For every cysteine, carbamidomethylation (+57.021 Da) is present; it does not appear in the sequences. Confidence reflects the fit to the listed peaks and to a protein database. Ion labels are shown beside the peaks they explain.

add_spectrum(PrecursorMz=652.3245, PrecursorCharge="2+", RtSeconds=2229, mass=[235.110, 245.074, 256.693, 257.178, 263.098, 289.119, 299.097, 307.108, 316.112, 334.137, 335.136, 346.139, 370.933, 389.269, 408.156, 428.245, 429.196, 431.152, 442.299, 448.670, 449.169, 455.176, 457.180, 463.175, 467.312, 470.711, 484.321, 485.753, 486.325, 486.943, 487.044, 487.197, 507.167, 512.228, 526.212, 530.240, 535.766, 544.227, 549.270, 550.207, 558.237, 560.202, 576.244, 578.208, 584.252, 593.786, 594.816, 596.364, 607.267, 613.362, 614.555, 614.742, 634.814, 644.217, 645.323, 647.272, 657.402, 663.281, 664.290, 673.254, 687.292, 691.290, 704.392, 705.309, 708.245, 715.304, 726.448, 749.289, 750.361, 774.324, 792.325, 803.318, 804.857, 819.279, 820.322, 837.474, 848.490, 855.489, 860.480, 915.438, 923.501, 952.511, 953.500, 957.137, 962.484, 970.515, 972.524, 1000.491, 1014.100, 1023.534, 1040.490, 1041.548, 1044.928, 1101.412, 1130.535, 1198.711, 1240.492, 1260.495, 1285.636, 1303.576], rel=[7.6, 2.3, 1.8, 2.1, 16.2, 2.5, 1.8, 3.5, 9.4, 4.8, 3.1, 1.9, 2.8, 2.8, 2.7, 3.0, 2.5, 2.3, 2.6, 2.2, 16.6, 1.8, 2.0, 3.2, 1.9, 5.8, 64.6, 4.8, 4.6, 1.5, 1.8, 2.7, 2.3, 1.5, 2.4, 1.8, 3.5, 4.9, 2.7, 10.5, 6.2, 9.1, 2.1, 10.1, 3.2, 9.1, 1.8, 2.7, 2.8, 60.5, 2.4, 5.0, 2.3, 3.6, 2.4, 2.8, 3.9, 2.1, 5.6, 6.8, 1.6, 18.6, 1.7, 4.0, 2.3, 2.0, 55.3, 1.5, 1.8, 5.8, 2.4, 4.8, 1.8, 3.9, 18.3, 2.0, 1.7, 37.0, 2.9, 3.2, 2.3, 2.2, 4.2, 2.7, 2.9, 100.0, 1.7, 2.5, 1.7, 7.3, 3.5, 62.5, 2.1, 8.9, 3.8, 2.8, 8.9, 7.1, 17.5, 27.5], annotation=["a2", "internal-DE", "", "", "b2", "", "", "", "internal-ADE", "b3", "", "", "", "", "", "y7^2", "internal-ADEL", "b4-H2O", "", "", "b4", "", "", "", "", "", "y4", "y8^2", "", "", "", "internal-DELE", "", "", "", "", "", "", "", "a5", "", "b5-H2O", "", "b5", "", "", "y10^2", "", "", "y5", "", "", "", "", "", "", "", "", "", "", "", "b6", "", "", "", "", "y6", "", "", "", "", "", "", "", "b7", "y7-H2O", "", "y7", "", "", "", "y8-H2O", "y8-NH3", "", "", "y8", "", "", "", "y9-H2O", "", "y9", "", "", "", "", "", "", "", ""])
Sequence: DFADELEPLVR [near certain]
Mass error: -8.5 ppm | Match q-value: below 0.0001 | Species: Periconia digitata | Order taken from the database: P8-R11

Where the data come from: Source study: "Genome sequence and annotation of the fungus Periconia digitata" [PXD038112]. The sample comes from Periconia digitata. Recorded for this sample: strain: Y3 (CNCM I-4278); material: mycelium. The proteins underwent trypsin digestion. Acquired on timsTOF Pro.